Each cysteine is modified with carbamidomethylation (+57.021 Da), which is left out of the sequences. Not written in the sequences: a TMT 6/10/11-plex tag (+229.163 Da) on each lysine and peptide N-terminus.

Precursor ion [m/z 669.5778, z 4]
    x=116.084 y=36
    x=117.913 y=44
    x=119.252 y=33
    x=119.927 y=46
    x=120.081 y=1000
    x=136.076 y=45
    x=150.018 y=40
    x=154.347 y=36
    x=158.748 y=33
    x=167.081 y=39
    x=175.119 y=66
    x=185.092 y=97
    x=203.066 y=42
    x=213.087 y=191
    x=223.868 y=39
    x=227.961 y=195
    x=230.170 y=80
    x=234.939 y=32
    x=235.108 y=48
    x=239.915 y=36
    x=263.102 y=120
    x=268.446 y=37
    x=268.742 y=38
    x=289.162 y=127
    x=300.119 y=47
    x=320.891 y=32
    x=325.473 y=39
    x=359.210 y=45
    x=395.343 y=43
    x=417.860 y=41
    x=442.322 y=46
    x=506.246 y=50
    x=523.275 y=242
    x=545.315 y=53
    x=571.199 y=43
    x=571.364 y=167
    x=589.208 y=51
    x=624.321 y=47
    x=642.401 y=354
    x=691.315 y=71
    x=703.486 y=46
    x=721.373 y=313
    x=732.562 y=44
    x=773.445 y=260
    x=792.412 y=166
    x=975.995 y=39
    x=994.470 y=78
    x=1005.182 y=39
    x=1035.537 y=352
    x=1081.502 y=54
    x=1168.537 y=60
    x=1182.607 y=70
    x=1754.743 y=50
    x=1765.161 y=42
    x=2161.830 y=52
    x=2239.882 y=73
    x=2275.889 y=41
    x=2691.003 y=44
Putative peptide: LVEAMFDFLPDSSSDAPTPHGGR
Posterior probability: 99%
Elemental formula: C115[13C]4H180N29[15N]O38S | Intensity explained: 72% | Protein's organism: Drosophila melanogaster | Measured neutral mass: 2674.282 Da | Stretches of unproven order: L1-V2, F6-D7, L9-D11, S14-D15, P19-H20
Annotation: 175.12 y1, 289.16 y3, 523.28 y5, 624.32 y6, 721.37 y7, 792.41 y8, 994.47 y10, 1081.50 y11, 1168.54 y12, 442.32 b2, 571.36 b3, 642.40 b4, 773.45 b5, 1035.54 b7, 1182.61 b8, 506.25 y5-NH3, 185.09 internal-PD-CO, 203.07 internal-DS, 213.09 internal-PD, 235.11 internal-FD-CO, 263.10 internal-FD, 300.12 internal-PDS, 589.21 internal-PDSSSD, 120.08 imm(F), 230.17 cleaved tag

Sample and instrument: Taxonomy: Drosophila melanogaster. Digestion protease: trypsin. The mass spectrometer used was Orbitrap Fusion, with HCD as the fragmentation method.